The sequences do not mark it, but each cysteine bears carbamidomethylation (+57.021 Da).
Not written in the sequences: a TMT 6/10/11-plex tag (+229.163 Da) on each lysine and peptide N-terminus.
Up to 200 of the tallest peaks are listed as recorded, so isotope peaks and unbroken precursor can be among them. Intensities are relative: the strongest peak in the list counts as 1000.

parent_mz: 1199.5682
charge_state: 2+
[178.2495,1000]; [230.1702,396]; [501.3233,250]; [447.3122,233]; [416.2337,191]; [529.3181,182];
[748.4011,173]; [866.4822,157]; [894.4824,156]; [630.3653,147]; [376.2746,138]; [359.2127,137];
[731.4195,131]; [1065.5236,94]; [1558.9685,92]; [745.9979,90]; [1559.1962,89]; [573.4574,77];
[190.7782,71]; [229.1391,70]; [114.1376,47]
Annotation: 230.1702 is intact tag, 359.2127 is b1, 376.2746 is y1, 416.2337 is b2, 447.3122 is y2, 501.3233 is a3, 529.3181 is b3, 630.3653 is b4, 731.4195 is b5, 866.4822 is a6, 894.4824 is b6
Candidates: {"EGITTYFSGNCTM[Oxidation]EDAK": "99%"}
Molecular formula: C96[13C]8H162N22[15N]2O36S2
Mass error: -0.7 ppm
Backbone bonds with an ion: 8 of 16
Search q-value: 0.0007
Protein: Dipeptidyl peptidase 3 (DPP3, Q9NY33)
Position in protein: 166-182
Taxon: Homo sapiens
Neutral mass: 2397.122 Da

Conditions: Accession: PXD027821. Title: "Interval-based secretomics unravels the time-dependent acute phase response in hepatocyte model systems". The sample originates from Homo sapiens. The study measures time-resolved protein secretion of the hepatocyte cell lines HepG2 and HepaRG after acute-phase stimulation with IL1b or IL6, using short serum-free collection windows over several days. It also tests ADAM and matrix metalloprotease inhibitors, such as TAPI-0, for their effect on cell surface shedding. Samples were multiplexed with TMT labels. Protease for the digest: trypsin. Spectra from Q Exactive.